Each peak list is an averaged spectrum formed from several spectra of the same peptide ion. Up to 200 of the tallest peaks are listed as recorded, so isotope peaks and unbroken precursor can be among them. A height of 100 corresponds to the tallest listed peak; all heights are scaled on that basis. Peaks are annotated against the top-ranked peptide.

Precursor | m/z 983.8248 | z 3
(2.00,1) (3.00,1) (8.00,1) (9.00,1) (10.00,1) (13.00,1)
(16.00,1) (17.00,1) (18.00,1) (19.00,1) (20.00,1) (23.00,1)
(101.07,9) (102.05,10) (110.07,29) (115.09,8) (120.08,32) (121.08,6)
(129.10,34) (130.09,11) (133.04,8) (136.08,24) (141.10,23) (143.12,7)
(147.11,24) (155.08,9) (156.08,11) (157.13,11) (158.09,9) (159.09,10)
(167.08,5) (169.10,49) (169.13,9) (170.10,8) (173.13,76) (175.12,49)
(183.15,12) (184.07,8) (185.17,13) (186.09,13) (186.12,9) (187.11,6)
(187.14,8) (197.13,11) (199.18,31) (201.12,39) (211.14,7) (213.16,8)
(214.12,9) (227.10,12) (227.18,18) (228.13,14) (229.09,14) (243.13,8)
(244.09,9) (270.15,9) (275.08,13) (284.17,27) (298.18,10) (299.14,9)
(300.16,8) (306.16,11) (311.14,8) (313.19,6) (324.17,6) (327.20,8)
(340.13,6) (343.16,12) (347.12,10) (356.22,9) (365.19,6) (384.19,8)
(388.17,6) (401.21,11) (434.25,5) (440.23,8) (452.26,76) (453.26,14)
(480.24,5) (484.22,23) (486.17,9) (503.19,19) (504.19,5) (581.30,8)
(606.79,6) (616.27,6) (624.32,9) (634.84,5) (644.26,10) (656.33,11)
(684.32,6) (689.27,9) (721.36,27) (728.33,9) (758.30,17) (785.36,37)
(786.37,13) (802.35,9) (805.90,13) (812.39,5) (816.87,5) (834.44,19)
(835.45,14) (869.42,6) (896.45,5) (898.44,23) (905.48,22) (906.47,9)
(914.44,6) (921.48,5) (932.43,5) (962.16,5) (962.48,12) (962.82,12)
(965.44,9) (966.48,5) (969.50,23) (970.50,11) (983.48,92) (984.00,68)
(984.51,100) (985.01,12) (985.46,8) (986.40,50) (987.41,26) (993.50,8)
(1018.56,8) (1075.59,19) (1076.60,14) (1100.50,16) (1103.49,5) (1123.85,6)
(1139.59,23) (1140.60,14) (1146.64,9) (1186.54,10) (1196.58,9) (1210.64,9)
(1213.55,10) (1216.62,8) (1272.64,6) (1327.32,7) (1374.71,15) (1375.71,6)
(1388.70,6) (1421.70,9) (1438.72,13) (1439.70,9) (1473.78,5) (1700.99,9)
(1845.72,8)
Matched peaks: 147.11 -> y1, 284.17 -> y2, 452.26 -> y4, 581.30 -> y5, 728.33 -> y6, 785.36 -> y7, 898.44 -> y8, 969.50 -> y9, 1139.59 -> y11, 1210.64 -> y12, 1438.72 -> y14, 201.12 -> b2, 298.18 -> b3, 684.32 -> b6, 1186.54 -> b10, 129.10 -> y1-H2O, 130.09 -> y1-NH3, 434.25 -> y4-H2O, 721.36 -> y7-CH4SO, 384.19 -> y7-H2O^2, 834.44 -> y8-CH4SO, 905.48 -> y9-CH4SO, 1018.56 -> y10-CH4SO, 1075.59 -> y11-CH4SO, 1146.64 -> y12-CH4SO, 1374.71 -> y14-CH4SO, 1421.70 -> y14-NH3, 1473.78 -> y15-CH4SO, 480.24 -> b5-H2O, 173.13 -> a2, 962.48 -> precursor-CH4SO^3, 306.16 -> internal PAH, 313.19 -> internal AGLA, 327.20 -> internal LVN, 343.16 -> internal NID, 388.17 -> internal C[Carbamidomethyl]NI, 484.22 -> internal PAEW, 503.19 -> internal C[Carbamidomethyl]NID, 644.26 -> internal PAEWC[Carbamidomethyl], 758.30 -> internal PAEWC[Carbamidomethyl]N, 102.05 -> imm(E), 110.07 -> imm(H), 133.04 -> imm(C(cam)), 159.09 -> imm(W), 453.26 -> y4 M+1, 504.19 -> internal C[Carbamidomethyl]NID M+1, 786.37 -> y7 M+1, 835.45 -> y8-CH4SO M+1, 906.47 -> y9-CH4SO M+1, 962.82 -> precursor-CH4SO^3 M+1, 970.50 -> y9 M+1, 1076.60 -> y11-CH4SO M+1, 1140.60 -> y11 M+1, 1375.71 -> y14-CH4SO M+1, 1439.70 -> y14 M+1
Call: SLPAEWC[Carbamidomethyl]NIDILVNNAGLALGM[Oxidation]EPAHK
Chance of being right: 0.99
Modifications: carbamidomethylation on C7 and oxidation on M22
Calculated mass: 2948.4524 Da
Bonds covered: 15 of 26
From protein: NADP-dependent 3-hydroxy acid dehydrogenase YdfG (ydfG, P39831)
Protein positions: 67-93

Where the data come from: The biological material was derived from Escherichia coli. Ions fragmented via HCD.